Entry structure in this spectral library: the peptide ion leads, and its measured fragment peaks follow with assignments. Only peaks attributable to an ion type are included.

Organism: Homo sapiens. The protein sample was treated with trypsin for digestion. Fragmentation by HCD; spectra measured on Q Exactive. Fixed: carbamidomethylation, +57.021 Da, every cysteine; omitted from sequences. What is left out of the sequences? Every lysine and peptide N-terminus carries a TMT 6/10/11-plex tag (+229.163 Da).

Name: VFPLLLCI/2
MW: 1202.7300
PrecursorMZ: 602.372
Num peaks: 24
120.081 2 immonium F
132.102 2 y_1
133.043 27 immonium C(cam)
183.149 2 int(PL-CO)
211.144 4 int(PL)
230.170 20 cleaved tag
245.128 2 int(FP)
274.122 30 y_2-H2O
292.132 34 y_2
301.244 18 a_1
324.228 4 int(PLL)
329.239 48 b_1
358.213 3 int(FPL)
448.312 8 a_2
471.297 1 int(FPLL)
476.307 81 b_2
545.365 1 a_3
573.360 14 b_3
658.449 27 a_4
686.444 100 b_4
771.533 20 a_5
799.528 61 b_5
884.616 2 a_6
912.611 7 b_6
Match confidence: 99%

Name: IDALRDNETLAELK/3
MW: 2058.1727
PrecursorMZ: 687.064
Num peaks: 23
230.170 100 cleaved tag
315.259 9 a_1
343.253 8 b_1
376.275 61 y_1
457.268 10 b_6++
458.281 30 b_2
489.360 26 y_2
529.318 12 b_3
578.809 11 b_8++
618.402 16 y_3
629.336 8 b_9++
642.403 11 b_4
681.061 6 precursor-H2O+++
681.394 9 precursor-NH3+++
689.439 32 y_4
721.397 7 b_11++
781.476 6 b_5-NH3
785.917 19 b_12++
801.457 22 y_12++
802.524 12 y_5
858.967 10 y_13++
896.506 7 b_6-NH3
903.572 12 y_6
Match confidence: 99%

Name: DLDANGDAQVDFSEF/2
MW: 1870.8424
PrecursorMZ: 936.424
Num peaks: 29
120.081 40 immonium F
166.087 13 y_1
187.072 6 int(DA)
189.087 15 int(SE-CO)
199.072 30 int(SE-H2O)
200.103 13 int(AQ)
215.103 6 int(VD)
217.082 23 int(SE)
217.098 7 int(FS-H2O)
230.170 44 cleaved tag
235.108 19 int(FS)
243.109 6 int(ANG)
263.103 8 int(DF)
277.118 28 y_2-H2O
345.197 33 b_1
430.287 7 a_2
458.283 18 b_2
573.309 93 b_3
644.346 46 b_4
730.396 7 a_5
758.389 26 b_5
815.412 14 b_6
912.426 7 b_7-H2O
913.412 21 b_7-NH3
930.438 100 b_7
1001.475 38 b_8
1101.542 11 a_9
1129.532 35 b_9
1343.624 14 b_11
Match confidence: 99%

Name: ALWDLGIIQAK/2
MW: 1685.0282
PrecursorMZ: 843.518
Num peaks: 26
159.092 4 immonium W
230.170 100 cleaved tag
273.212 22 a_1
301.207 54 b_1
313.186 3 int(IQA)
376.275 37 y_1
386.296 12 a_2
399.224 4 int(DLGI)
414.291 39 b_2
447.313 32 y_2
558.343 6 y_3-NH3
572.376 4 a_3
575.371 24 y_3
600.371 9 b_3
688.456 20 y_4
715.397 58 b_4
801.538 5 y_5
828.477 16 b_5
858.559 14 y_6
885.502 36 b_6
971.648 11 y_7
998.587 21 b_7
1086.674 9 y_8
1111.670 8 b_8
1239.732 6 b_9
1272.753 7 y_9
Match confidence: 99%

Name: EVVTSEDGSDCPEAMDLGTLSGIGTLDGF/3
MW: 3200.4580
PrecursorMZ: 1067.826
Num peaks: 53
120.081 25 immonium F
133.043 14 immonium C(cam)
159.076 16 int(GT)
166.086 35 y_1
173.056 10 int(DG)
187.144 12 int(TL-CO)
199.108 24 int(PE-CO)
201.123 12 int(VT)
215.139 9 int(TL)
223.107 23 y_2
227.102 64 int(PE)
229.118 18 int(DL)
230.170 11 cleaved tag
254.150 32 int(LGT-H2O)
272.161 10 int(LGT)
276.065 9 int(DC)
286.139 9 int(DLG)
298.140 56 int(PEA)
320.124 9 y_3-H2O
331.217 9 a_1
338.134 9 y_3
359.212 47 b_1
375.114 7 int(DGSD)
387.133 24 int(CPE)
387.185 17 int(DLGT)
430.286 14 a_2
433.208 8 y_4-H2O
451.218 7 y_4
458.171 8 int(CPEA)
458.281 72 b_2
529.355 7 a_3
544.207 36 int(PEAMD)
557.349 100 b_3
591.277 8 y_6-H2O
640.386 8 b_4-H2O
658.397 65 b_4
727.419 17 b_5-H2O
745.429 31 b_5
846.476 7 a_6
856.461 13 b_6-H2O
874.472 41 b_6
989.498 59 b_7
1046.521 20 b_8
1105.562 7 a_9
1115.542 8 b_9-H2O
1133.552 18 b_9
1230.568 11 b_10-H2O
1248.578 65 b_10
1380.611 17 a_11
1390.598 9 b_11-H2O
1391.603 9 b_11-H2O M+1
1408.607 53 b_11
1634.705 7 b_13
Match confidence: 99%